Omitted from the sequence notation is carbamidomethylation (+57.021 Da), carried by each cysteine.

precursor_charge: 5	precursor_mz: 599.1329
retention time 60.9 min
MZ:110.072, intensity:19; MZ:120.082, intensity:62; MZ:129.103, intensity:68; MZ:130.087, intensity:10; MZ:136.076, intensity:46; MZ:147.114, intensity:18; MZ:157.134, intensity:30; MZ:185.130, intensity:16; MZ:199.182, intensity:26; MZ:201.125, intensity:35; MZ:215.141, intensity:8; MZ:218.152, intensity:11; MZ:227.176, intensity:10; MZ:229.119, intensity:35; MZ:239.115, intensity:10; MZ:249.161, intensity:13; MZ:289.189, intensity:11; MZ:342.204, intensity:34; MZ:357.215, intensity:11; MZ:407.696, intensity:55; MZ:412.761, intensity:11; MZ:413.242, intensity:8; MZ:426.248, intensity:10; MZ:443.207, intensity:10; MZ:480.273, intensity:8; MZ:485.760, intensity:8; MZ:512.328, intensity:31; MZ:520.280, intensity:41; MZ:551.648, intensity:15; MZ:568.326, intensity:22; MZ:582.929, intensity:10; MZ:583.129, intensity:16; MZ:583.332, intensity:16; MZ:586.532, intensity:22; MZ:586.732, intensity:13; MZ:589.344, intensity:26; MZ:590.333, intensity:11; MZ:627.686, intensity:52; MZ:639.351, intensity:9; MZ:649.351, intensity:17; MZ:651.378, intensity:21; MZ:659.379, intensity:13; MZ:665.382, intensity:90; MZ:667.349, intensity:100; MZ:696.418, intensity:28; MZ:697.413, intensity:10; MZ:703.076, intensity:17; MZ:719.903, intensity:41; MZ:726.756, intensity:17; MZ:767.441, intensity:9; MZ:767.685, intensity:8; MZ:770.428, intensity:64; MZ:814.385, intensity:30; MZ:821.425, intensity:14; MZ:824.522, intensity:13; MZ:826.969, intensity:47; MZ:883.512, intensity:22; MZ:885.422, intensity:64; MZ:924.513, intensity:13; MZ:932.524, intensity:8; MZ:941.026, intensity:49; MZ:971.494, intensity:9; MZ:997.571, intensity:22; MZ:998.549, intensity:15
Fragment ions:
147.114 y1 +K
218.152 y2 +A
289.189 y3 +A
426.248 y4 +H
568.326 y6 +AA
696.418 y7 +K
824.522 y8 +K
412.761 y8(2+)
512.328 y10(2+) +AK
651.378 y12(2+) +YD
719.903 y13(2+) +H
480.273 y13(3+)
770.428 y14(2+) +T
826.969 y15(2+) +L
551.648 y15(3+)
883.512 y16(2+) +I
589.344 y16(3+)
941.026 y17(2+) +D
627.686 y17(3+)
997.571 y18(2+) +I
665.382 y18(3+)
703.076 y19(3+) +I
726.756 y20(3+) +A
357.215 b3 +KEV
520.280 b4 +Y
667.349 b5 +F
814.385 b6 +M(ox)
407.696 b6(2+)
885.422 b7 +A
129.103 y1-H2O
130.087 y1-NH3
201.125 y2-NH3
821.425 b7-CH4SO
639.351 a5
157.134 AI-CO internal
185.130 AI internal
199.182 II-CO internal
215.141 LT internal
227.176 II internal
229.119 EV internal
239.115 TH internal
342.204 IID internal
413.242 AIID internal
110.072 imm(H)
120.082 imm(F)
136.076 imm(Y)
Top hit: KEVYFM(ox)AIIDILTHYDAKKKAAHAAK
Est. probability: 99%
Mods: oxidation on M6
Error: +7.7 ppm
Explained intensity: 86%
Protein: Phosphatidylinositol 5-phosphate 4-kinase type-2 alpha (PIP4K2A, P48426)
Position in protein: 350-375
Taxon: Homo sapiens

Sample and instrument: Derived from Homo sapiens. Enzymatic digestion was performed using trypsin. Fragmentation by HCD.